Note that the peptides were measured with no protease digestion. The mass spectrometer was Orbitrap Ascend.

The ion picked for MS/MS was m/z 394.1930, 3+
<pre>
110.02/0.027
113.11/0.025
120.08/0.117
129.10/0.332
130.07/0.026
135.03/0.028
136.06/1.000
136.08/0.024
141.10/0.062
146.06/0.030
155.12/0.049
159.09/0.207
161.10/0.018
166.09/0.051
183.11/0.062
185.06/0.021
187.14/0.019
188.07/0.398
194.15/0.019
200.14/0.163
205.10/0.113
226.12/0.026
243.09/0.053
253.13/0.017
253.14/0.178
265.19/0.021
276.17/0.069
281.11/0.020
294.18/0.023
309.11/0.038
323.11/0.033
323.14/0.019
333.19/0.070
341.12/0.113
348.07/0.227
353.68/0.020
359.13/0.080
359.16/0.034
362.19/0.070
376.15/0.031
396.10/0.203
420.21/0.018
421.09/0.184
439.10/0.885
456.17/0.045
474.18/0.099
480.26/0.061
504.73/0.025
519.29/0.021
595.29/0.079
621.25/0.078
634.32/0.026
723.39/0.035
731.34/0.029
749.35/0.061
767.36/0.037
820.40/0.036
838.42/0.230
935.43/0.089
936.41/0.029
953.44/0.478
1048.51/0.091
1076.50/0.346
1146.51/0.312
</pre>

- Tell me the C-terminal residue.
  Tryptophan, written W.

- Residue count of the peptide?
  9 residues in total.

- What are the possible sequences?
  1) NIDDKDFKW	firm

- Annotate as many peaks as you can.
  120.08 is immonium F; 159.09 is immonium W; 200.14 is a2; 205.10 is y1; 333.19 is y2; 353.68 is y5-NH3^2; 359.16 is internal-DDK; 362.19 is y5^2; 474.18 is internal-DDKD; 480.26 is y3; 519.29 is internal-KDFK; 595.29 is y4; 723.39 is y5; 820.40 is y6-H2O; 838.42 is y6; 935.43 is y7-H2O; 936.41 is y7-NH3; 953.44 is y7; 1048.51 is y8-H2O

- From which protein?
  Nuclear receptor coactivator 6 (NCOA6, Q14686), residues 55 to 63.